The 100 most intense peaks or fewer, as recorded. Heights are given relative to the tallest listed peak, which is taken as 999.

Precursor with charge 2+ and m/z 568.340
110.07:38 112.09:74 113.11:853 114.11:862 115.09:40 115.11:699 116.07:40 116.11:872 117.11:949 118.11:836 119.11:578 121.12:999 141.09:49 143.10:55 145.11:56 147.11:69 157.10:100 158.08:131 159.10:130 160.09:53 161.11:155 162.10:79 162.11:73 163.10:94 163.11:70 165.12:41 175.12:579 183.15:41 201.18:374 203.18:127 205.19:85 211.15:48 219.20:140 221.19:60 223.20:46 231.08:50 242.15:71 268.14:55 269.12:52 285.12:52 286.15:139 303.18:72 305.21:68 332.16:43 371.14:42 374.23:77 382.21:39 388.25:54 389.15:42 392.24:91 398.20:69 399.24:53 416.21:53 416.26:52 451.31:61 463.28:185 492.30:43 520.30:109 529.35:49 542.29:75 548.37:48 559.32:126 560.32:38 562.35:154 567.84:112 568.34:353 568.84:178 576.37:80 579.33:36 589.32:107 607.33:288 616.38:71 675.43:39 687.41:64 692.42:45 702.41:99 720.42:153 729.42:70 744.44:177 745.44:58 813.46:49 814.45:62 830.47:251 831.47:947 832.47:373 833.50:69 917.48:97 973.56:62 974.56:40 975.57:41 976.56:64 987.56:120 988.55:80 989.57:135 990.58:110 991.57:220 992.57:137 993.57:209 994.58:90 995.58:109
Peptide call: [+304.2054]-SGASLLQR [99%]
Modified residues: an iTRAQ 8-plex tag on the N-terminus
Formula: C41[13C]7H86N15[15N]O15
Calculated mass: 1134.6664 Da
Bond coverage: 7 of 7
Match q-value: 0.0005
From protein: Uncharacterized protein (PTTT1_LOCUS48266, A0A8J9TEP1)
Organism: Phaeodactylum tricornutum
Neutral mass: 1134.665 Da
Residues whose order the peaks leave open: none
What each peak is:
- reporter, 121.12
- reporter, 117.11
- reporter, 116.11
- reporter, 114.11
- reporter, 113.11
- reporter, 118.11
- reporter, 115.11
- y1, 175.12
- reporter, 119.11
- parent++, 568.34
- b4, 607.33
- parent++ 13C, 568.84
- y7, 744.44
- b5, 720.42
- y2-NH3, 286.15
- b3, 520.30
- b4-H2O, 589.32
- b5-H2O, 702.41
- b1, 392.24
- imm R-NH3, 112.09
- y2, 303.18
- y5, 616.38
- b6, 833.50
- whole tag, 305.21
- y6, 687.41
- y7 13C, 745.44
- y3-NH3, 399.24
- y3, 416.26
- y4, 529.35
- a5, 692.42
- a3, 492.30

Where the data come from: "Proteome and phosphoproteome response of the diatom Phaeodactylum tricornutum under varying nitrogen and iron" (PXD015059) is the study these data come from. organism=Phaeodactylum tricornutum. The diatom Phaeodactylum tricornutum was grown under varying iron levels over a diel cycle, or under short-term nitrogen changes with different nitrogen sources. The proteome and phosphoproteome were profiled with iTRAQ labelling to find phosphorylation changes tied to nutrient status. Experimental condition: material: cells. Digestion was done with trypsin. Analysis was carried out on LTQ Orbitrap Velos.